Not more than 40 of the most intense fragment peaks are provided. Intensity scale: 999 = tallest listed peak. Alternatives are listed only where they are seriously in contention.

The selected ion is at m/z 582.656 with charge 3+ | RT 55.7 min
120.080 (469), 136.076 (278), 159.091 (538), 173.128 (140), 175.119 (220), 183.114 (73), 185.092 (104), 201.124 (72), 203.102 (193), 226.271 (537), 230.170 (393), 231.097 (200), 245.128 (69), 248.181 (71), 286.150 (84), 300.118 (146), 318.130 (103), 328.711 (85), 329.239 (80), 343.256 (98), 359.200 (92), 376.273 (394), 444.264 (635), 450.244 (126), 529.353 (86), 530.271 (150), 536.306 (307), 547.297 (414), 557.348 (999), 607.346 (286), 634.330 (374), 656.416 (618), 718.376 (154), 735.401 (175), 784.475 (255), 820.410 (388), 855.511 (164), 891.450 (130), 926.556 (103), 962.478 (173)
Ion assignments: 175.119 -> y1 | 450.244 -> y3 | 547.297 -> y4 | 634.330 -> y5 | 820.410 -> y6 | 891.450 -> y7 | 962.478 -> y8 | 329.239 -> b1 | 444.264 -> b2 | 557.348 -> b3 | 656.416 -> b4 | 784.475 -> b5 | 855.511 -> b6 | 926.556 -> b7 | 286.150 -> y2-NH3 | 530.271 -> y4-NH3 | 529.353 -> a3 | 185.092 -> int SP | 245.128 -> int PF | 120.080 -> immonium F | 159.091 -> immonium W | 230.170 -> cleaved tag
Potential peptides:
  [TMT6plex]-VDIVQAAWSPFQR [secure, 99%]
Theoretical neutral mass: 1744.9463 Da | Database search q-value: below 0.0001 | Species: Homo sapiens | Measured neutral mass: 1744.946 Da | Residues whose order the peaks leave open: F11-Q12

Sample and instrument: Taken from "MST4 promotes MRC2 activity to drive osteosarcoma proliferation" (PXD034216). Sample source (organism): Homo sapiens. Sample details: strain: SaOS-2; material: osteosarcoma cells; tmt mix: MST4 overexpression and empty vector control, three replicates each. Digestion protease: trypsin. The measurements used Orbitrap Fusion as the mass spectrometer and HCD for fragmentation.